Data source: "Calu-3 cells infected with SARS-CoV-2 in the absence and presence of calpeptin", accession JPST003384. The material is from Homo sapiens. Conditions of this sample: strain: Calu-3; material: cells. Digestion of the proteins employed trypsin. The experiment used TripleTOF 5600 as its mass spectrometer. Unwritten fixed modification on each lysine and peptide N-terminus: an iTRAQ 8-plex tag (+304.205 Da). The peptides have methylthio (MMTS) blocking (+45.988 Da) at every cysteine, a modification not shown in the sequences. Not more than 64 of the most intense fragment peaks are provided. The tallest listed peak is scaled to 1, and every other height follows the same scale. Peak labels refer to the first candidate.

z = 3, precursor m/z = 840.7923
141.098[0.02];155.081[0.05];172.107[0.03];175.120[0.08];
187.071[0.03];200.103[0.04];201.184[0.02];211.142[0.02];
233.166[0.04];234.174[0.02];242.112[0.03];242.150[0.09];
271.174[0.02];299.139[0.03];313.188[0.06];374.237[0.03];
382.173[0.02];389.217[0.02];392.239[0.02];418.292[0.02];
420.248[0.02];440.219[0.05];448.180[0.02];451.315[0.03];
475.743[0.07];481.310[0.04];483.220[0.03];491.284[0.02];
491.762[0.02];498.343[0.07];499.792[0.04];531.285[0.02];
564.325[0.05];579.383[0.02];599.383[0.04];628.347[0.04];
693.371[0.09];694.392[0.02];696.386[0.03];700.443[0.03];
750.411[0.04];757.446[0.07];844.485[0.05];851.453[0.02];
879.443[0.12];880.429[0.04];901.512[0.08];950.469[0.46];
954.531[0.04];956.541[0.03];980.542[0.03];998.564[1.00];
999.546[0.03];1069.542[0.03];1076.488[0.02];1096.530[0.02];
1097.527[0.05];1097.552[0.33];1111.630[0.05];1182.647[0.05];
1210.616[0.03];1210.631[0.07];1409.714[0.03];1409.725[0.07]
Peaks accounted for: 175.120 is y1+ +R, 498.343 is y4+ +PLL, 599.383 is y5+ +T, 700.443 is y6+ +T, 757.446 is y7+ +G, 844.485 is y8+ +S, 901.512 is y9+ +G, 998.564 is y10+ +P, 499.792 is y10++, 1111.630 is y11+ +L, 392.239 is b1+ +S, 564.325 is b3+ +TA, 693.371 is b4+ +E, 879.443 is b6+ +GE, 950.469 is b7+ +A, 1097.552 is b8+ +F, 1210.631 is b9+ +I, 1409.725 is b11+ +QA, 271.174 is y2-NH3+, 481.310 is y4-NH3+, 980.542 is y10-H2O+, 1069.542 is a8+, 155.081 is internal PG, 172.107 is internal QA-CO, 187.071 is internal EG, 200.103 is internal QA, 242.112 is internal PGS, 242.150 is internal IQ, 313.188 is internal IQA, 389.217 is internal FIQ
Possible identities: {"STAEGEAFIQALPGSGTTPLLR": "99%"}
Modified residues: only the fixed ones | Elemental formula: C104[13C]7H182N29[15N]O36 | Explained intensity: 76% | Backbone bonds with an ion: 16 of 21 | Protein's organism: Homo sapiens